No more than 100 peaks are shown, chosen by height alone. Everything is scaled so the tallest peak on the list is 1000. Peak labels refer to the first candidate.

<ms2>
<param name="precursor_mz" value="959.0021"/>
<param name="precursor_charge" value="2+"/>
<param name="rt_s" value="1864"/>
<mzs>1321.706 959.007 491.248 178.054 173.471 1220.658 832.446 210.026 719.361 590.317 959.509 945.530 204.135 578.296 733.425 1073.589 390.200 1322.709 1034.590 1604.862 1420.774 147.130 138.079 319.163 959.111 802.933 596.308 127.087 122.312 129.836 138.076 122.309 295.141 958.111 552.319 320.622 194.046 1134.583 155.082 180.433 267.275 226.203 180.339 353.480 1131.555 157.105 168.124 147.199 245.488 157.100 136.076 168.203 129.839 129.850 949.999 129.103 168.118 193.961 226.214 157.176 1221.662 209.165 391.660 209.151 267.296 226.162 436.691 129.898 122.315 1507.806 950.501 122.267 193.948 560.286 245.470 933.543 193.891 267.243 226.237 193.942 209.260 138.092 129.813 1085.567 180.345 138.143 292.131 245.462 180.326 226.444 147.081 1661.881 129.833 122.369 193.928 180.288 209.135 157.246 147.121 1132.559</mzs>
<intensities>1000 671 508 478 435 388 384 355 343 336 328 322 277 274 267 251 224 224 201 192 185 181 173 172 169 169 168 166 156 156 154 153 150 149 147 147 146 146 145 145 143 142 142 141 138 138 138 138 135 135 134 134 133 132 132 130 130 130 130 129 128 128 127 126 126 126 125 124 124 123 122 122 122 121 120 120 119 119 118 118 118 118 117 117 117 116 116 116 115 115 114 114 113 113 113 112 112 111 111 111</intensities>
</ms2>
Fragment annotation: 204.135 -> y2 +GK; 319.163 -> y3 +D; 390.200 -> y4 +A; 491.248 -> y5 +T; 590.317 -> y6 +V; 719.361 -> y7 +E; 832.446 -> y8 +L; 945.530 -> y9 +I; 1073.589 -> y10 +Q; 1220.658 -> y11 +F; 1321.706 -> y12 +T; 1420.774 -> y13 +V; 1507.806 -> y14 +S; 1604.862 -> y15 +P; 802.933 -> y15²⁺; 1661.881 -> y16 +G; 155.082 -> b2 +GP; 596.308 -> b7; 1085.567 -> b11; 129.103 -> y1-H2O; 295.141 -> b4-H2O; 578.296 -> b7-H2O; 127.087 -> a2; 949.999 -> parent-H2O²⁺; 959.007 -> parent²⁺; 950.501 -> parent-H2O²⁺ 13C; 959.509 -> parent²⁺ 13C; 1221.662 -> y11 13C; 1322.709 -> y12 13C
Suggested sequence: GPTGPSVTFQILEVTADGK
Probability: 99%
Formula: C85H137N21O29
Calculated monoisotopic mass: 1915.9891 Da
Share of listed intensity explained: 43%
Backbone bonds with an ion: 16 of 18
From protein: S-layer protein (KsCSTR_09970, A0A6G7GLF5)
Location: 329-347
Residues the ladder does not order: G1-P2, G18-K19

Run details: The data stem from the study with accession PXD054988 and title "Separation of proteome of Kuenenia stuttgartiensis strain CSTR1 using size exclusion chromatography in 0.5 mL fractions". Sample: Candidatus Kuenenia stuttgartensis. Recorded for this sample: run type: fraction series; strain: CSTR1; material: cell extract; extract: size exclusion fraction F4 (0.5 mL); fraction: F4. Proteins were cut into peptides with trypsin. Mass spectrometer: Orbitrap Fusion. Fragmentation method: HCD.